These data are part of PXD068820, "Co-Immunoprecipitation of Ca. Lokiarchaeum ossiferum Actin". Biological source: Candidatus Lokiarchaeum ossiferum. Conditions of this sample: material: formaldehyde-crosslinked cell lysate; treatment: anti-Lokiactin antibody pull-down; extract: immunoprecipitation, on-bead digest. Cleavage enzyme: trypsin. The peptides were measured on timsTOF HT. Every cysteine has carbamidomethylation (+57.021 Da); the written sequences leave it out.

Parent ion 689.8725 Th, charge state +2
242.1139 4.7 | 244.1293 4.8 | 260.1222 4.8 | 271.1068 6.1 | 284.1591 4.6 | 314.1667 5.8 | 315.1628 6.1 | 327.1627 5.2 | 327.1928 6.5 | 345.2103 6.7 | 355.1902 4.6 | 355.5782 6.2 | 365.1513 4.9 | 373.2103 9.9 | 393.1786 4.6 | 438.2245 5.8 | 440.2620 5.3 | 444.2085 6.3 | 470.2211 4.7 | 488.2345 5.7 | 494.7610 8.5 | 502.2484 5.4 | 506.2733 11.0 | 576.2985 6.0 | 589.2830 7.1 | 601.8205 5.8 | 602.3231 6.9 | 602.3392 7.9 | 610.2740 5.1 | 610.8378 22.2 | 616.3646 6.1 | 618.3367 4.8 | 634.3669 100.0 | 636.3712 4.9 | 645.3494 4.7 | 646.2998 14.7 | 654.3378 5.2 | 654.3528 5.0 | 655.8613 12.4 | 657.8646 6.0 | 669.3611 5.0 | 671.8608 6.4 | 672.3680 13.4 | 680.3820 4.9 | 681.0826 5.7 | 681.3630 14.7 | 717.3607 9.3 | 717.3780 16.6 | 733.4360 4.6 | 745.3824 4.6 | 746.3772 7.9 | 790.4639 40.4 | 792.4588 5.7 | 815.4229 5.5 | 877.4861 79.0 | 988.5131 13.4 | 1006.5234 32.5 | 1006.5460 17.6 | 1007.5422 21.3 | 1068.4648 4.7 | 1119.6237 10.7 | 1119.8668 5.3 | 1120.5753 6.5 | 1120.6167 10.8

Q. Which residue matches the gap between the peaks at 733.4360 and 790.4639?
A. With a residue mass of 57.0215, glycine (G) matches the gap of 57.0279.

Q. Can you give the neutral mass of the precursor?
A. Result 1377.730 Da; calc: (m/z − 1.00728) × 2.

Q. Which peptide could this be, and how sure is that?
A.
- ASTLESGVPSRFK: confident

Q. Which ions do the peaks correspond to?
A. y5 (634.37); y6 (733.44); y7 (790.46); y8 (877.49); y9 (1006.52); y10 (1119.62); y11++ (610.84); y12++ (654.35); b3 (260.12); b4 (373.21); b5 (502.25); b6 (589.28); b7 (646.30); b8 (745.38); y5-H2O (616.36); y9-H2O (988.51); y9-H2O++ (494.76); y11-H2O++ (601.82); y11-NH3++ (602.32); y12-H2O++ (645.35); b3-H2O (242.11); a8 (717.38); p-NH3++ (681.36); internal SGV (244.13); internal VPS (284.16); internal VPSR (440.26)

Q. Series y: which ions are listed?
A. y5, y6, y7, y8, y9, y10, y11 and y12.

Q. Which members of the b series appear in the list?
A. b3, b4, b5, b6, b7 and b8.

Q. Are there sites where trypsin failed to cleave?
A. 1 missed: after R11.

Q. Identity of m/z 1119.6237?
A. The ion y10 gives the peak at m/z 1119.6237; it corresponds to the last 10 residues (LESGVPSRFK), charge 1+.